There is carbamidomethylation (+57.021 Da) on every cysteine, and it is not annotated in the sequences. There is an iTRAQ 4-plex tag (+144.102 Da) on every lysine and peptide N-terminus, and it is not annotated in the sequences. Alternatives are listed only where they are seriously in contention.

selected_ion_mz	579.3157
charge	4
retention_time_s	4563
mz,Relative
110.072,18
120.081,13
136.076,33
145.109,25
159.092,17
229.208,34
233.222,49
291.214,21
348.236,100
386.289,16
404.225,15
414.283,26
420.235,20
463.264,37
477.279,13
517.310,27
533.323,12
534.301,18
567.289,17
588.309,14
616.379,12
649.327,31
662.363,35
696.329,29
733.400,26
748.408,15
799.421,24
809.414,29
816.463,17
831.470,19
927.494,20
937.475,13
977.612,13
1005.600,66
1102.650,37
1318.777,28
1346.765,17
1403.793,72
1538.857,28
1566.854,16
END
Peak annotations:
291.214: y1
348.236: y2
463.264: y3
534.301: y4
649.327: y5
414.283: b3
733.400: b6
1005.600: b7
1102.650: b8
1346.765: b10
1403.793: b11
1566.854: b12
386.289: a3
1318.777: a10
1538.857: a12
120.081: imm F
136.076: imm Y
145.109: tag ion
Top hit: IGVFGDKPPFGYVDAN[Deamidated]GK
Assignment confidence: confident, 99%
Molecular formula: C100[13C]9H164N23[15N]3O29 | Theoretical neutral mass: 2313.2371 Da | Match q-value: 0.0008 | Neutral mass: 2313.234 Da | Order not shown by the fragments: I1-V3, F4-D6, P9-F10

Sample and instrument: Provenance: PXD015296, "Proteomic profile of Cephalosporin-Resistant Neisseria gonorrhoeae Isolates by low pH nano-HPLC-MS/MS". Taxon: Neisseria gonorrhoeae. Sample details: material: cells; medium: GC agar; time: 20 h growth; extract: whole-cell lysate, tryptic peptides; itraq channels: reference strain ATCC 49226 (114) and three cephalosporin-resistant clinical isolates (115, 116, 117). Digestion: trypsin. These spectra were measured on Q Exactive.